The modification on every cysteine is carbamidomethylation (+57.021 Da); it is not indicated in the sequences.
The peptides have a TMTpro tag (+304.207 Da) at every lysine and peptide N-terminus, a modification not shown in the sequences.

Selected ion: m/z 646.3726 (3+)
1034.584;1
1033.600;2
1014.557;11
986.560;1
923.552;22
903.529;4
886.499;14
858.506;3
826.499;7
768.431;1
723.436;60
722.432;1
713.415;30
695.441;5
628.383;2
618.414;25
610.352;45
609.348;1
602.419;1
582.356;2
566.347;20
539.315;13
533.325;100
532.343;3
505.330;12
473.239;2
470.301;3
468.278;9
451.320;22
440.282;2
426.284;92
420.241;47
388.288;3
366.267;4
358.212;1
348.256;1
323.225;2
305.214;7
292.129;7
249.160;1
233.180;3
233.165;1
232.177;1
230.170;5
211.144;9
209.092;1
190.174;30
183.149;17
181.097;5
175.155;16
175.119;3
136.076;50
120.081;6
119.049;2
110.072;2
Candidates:
1. YAALYQPLFDK | 0.99
Precursor error: +0.2 ppm
Cleavages seen: 10 of 10
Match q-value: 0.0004
Protein: Nucleosome assembly protein 1-like 4 isoform X1 (NAP1L4, A0A9F2QX89)
Location: 96-106
Taxon: Python bivittatus
Measured neutral mass: 1936.096 Da
Residues whose order the peaks leave open: none
Interpreted peaks:
1034.584;1 <y6-NH3>
1033.600;2 <y6-H2O>
1014.557;11 <b6>
986.560;1 <a6>
923.552;22 <y5>
903.529;4 <unassigned>
886.499;14 <b5>
858.506;3 <a5>
826.499;7 <y4>
768.431;1 <unassigned>
723.436;60 <b4>
722.432;1 <unassigned>
713.415;30 <y3>
695.441;5 <a4>
628.383;2 <unassigned>
618.414;25 <unassigned>
610.352;45 <b3>
609.348;1 <unassigned>
602.419;1 <unassigned>
582.356;2 <a3>
566.347;20 <y2>
539.315;13 <b2>
533.325;100 <unassigned>
532.343;3 <unassigned>
505.330;12 <unassigned>
473.239;2 <PLFD internal>
470.301;3 <unassigned>
468.278;9 <b1>
451.320;22 <y1>
440.282;2 <a1>
426.284;92 <unassigned>
420.241;47 <unassigned>
388.288;3 <unassigned>
366.267;4 <unassigned>
358.212;1 <PLF internal>
348.256;1 <unassigned>
323.225;2 <unassigned>
305.214;7 <whole tag>
292.129;7 <YQ internal>
249.160;1 <unassigned>
233.180;3 <unassigned>
233.165;1 <unassigned>
232.177;1 <unassigned>
230.170;5 <unassigned>
211.144;9 <PL internal>
209.092;1 <unassigned>
190.174;30 <unassigned>
183.149;17 <PL-CO internal>
181.097;5 <unassigned>
175.155;16 <unassigned>
175.119;3 <unassigned>
136.076;50 <imm. Y>
120.081;6 <imm. F>
119.049;2 <unassigned>
110.072;2 <unassigned>

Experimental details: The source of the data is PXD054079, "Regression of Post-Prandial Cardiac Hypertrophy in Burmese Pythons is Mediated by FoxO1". organism=Python bivittatus. The sample: material: heart ventricle tissue; mixed: pooled feeding timepoints (TMT multiplex). The enzyme used for digestion was trypsin. Measurements were performed with Q Exactive HF-X as the instrument. Fragment m/z values are singly charged equivalents where a charge could be assigned, and as recorded otherwise.